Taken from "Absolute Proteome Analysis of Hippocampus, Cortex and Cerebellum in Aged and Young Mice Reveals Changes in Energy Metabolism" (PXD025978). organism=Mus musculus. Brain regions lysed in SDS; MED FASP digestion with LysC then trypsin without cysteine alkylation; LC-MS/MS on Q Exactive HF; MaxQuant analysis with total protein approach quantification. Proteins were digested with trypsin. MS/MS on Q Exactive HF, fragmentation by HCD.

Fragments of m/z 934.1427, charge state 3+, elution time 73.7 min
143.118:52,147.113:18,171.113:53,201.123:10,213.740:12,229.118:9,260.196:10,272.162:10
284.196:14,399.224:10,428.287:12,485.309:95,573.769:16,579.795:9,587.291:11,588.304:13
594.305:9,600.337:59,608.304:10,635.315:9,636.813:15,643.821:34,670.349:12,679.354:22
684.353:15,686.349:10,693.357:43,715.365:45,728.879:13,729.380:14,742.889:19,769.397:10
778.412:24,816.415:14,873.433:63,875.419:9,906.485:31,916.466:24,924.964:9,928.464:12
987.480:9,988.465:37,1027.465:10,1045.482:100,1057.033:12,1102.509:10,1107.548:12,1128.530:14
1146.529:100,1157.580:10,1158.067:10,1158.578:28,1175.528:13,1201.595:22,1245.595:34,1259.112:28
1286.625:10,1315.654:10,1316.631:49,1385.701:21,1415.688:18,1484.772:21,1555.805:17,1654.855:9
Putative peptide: GIIDSTTGEQRQVVAVTGDGTN(deam)DGPALK
Confidence: 0.99
Alternative assignments: -
Modifications: deamidation on N22; Elemental formula: C116H194N34O46; Bonds covered: 22 of 27; From protein: Calcium-transporting ATPase (Atp2b3, Q0VF55); Location: 776-803; Species: Mus musculus; Observed mass: 2799.406 Da; Order not shown by the fragments: G1-I2, G8-R11, P25-A26
Annotation: y1 at 147.113, y2 at 260.196, y4 at 428.287, y5 at 485.309, y6 at 600.337, y7 at 715.365, y8 at 816.415, y9 at 873.433, y10 at 988.465, y11 at 1045.482, y12 at 1146.529, y12(2+) at 573.769, y13 at 1245.595, y14 at 1316.631, y15 at 1415.688, y21(2+) at 1057.033, y22(2+) at 1107.548, y23(2+) at 1158.067, y24(2+) at 1201.595, y25(2+) at 1259.112, y26(2+) at 1315.654, b2 at 171.113, b3 at 284.196, b4 at 399.224, b11 at 1158.578, b11(2+) at 579.795, b12 at 1286.625, b12(2+) at 643.821, b13 at 1385.701, b13(2+) at 693.357, b14 at 1484.772, b14(2+) at 742.889, b15 at 1555.805, b15(2+) at 778.412, y11-H2O at 1027.465, y12-H2O at 1128.530, b7-H2O at 670.349, b12-NH3(2+) at 635.315, b13-H2O(2+) at 684.353, b15-H2O(2+) at 769.397, a2 at 143.118, precursor-NH3(3+) at 928.464, internal-VT at 201.123, internal-ID at 229.118, internal-AVT at 272.162